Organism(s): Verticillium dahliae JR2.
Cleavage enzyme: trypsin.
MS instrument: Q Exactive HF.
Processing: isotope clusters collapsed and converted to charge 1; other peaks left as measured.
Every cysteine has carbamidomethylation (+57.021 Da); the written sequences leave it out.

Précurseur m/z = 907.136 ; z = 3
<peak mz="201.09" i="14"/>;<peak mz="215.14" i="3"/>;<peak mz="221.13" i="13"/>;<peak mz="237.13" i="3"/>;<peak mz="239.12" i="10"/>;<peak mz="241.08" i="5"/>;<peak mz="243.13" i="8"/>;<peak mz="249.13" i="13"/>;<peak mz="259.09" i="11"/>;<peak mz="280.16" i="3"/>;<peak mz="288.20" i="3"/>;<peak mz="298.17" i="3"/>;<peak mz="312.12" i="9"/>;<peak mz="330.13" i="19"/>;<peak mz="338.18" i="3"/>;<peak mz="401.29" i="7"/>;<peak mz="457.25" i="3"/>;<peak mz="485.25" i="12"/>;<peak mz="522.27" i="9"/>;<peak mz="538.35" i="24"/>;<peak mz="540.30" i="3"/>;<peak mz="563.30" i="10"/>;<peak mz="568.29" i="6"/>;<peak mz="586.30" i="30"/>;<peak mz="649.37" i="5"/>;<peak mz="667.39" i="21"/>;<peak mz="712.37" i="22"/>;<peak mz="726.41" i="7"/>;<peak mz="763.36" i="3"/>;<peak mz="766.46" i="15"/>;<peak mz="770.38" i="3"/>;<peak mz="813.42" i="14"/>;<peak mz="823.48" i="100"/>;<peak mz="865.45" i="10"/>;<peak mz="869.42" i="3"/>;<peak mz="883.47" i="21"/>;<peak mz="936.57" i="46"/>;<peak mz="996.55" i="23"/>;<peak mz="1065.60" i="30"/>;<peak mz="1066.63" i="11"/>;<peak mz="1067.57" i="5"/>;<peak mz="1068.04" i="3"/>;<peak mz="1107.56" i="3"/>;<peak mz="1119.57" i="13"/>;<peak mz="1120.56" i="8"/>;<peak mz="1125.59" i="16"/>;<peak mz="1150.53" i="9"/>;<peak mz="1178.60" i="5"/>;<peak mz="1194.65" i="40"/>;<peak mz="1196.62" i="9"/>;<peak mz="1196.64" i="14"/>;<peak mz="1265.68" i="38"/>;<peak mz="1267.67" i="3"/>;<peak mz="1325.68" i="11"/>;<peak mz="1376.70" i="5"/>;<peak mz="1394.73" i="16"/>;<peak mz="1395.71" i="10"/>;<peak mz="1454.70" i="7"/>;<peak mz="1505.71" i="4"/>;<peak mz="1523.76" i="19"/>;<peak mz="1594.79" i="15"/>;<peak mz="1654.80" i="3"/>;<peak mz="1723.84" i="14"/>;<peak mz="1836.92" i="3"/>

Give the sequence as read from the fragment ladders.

The neutral mass is 2718.386 Da for the 3+ precursor at m/z 907.136.

y fragments, read from the C-terminus, starting with one water and one proton (19.018):
y2 288.20: +269.18 = a gap, perhaps L/I + R
y3 401.29: +113.09 = L/I
y4 538.35: +137.06 = H
y5 667.39: +129.04 = E
y6 766.46: +99.07 = V
y7 823.48: +57.02 = G
y8 936.57: +113.09 = L/I
y9 1065.60: +129.03 = E
y10 1194.65: +129.05 = E
y11 1265.68: +71.03 = A
y12 1394.73: +129.05 = E
y13 1523.76: +129.03 = E
y14 1594.79: +71.03 = A
y15 1723.84: +129.05 = E
y16 1836.92: +113.08 = L/I
Remainder from the last y ion to MH+: 882.47 = residues not identified by this step

Series: b; read from: N-terminus; start: a proton (1.007):
b2 249.13: +248.12 = a gap, perhaps F + T
b4 485.25: +236.12 = a gap, perhaps H + V
b5 586.30: +101.05 = T
b7 770.38: +184.08 = a gap, perhaps P + S
b8 883.47: +113.09 = L/I
b9 996.55: +113.08 = L/I
b10 1125.59: +129.04 = E
b11 1196.62: +71.03 = A
b12 1325.68: +129.06 = E
b(n) 1654.80: +329.12 = residues not identified by this step

Together the steps give [gap 248.12][gap 236.12]T[gap 184.08]LLEAEEAEELGVEHL[gap 269.18], with each open stretch written as its mass. Any L could be I.

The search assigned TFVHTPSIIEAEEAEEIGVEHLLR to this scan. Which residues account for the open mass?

248.12 Da is TF, whose residues add up to 248.116.
236.12 Da is VH, whose residues add up to 236.127.
184.08 Da is PS, whose residues add up to 184.085.
269.18 Da is LR, whose residues add up to 269.185.
Total: 2718.386 Da calculated, 2718.386 Da from the precursor.

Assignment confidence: high, 99%
Assigned peaks: 201.09 internal EA, 215.14 internal IE-CO, 221.13 a2, 237.13 internal VH, 239.12 internal HT, 241.08 internal EE-H2O, 243.13 internal IE, 249.13 b2, 259.09 internal EE, 280.16 internal PSI-H2O, 288.20 y2, 298.17 internal PSI, 312.12 internal EAE-H2O, 330.13 internal EAE, 338.18 internal VHT, 401.29 y3, 457.25 a4, 485.25 b4, 538.35 y4, 563.30 b10++, 568.29 b5-H2O, 586.30 b5, 649.37 y5-H2O, 667.39 y5, 766.46 y6, 770.38 b7, 823.48 y7, 865.45 b8-H2O, 883.47 b8, 936.57 y8, 996.55 b9, 1065.60 y9, 1067.57 y19++, 1107.56 b10-H2O, 1125.59 b10, 1178.60 b11-H2O, 1194.65 y10, 1196.62 b11, 1265.68 y11, 1325.68 b12, 1376.70 y12-H2O, 1394.73 y12, 1454.70 b13, 1523.76 y13, 1594.79 y14, 1654.80 b15, 1723.84 y15, 1836.92 y16